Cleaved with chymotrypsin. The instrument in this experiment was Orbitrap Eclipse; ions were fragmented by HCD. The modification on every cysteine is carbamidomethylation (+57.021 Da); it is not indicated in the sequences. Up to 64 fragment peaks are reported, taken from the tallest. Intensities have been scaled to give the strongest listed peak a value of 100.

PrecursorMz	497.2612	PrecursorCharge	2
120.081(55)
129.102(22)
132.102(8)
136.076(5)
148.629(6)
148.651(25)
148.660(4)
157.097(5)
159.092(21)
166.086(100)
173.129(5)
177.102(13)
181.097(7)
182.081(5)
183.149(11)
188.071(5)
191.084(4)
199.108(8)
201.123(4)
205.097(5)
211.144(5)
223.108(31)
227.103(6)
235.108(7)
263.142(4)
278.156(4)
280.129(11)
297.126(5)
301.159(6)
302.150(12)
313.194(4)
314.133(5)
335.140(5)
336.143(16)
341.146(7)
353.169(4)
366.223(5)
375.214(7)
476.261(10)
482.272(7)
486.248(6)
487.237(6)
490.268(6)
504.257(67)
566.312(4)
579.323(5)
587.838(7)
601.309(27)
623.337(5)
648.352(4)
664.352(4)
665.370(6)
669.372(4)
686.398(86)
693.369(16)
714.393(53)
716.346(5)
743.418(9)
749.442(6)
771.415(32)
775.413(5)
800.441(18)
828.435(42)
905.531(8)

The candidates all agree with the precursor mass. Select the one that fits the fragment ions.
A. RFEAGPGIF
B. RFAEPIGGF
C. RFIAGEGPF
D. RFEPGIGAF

The peptide is RFAEPIGGF (B). b and y ion matches: 4 for A, 11 for B, 3 for C and 2 for D.

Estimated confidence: 99%
Identified fragments:
- 120.081: Imm-F
- 166.086: y(1)
- 183.149: internal PI-CO
- 199.108: internal EP-CO
- 205.097: y(2)-H2O
- 211.144: internal PI
- 223.108: y(2)
- 227.103: internal EP
- 280.129: y(3)
- 301.159: b(5)++
- 375.214: b(3)
- 476.261: a(4)
- 486.248: b(4)-H2O
- 490.268: y(5)
- 504.257: b(4)
- 601.309: b(5)
- 686.398: a(6)
- 714.393: b(6)
- 743.418: a(7)
- 771.415: b(7)
- 800.441: a(8)
- 828.435: b(8)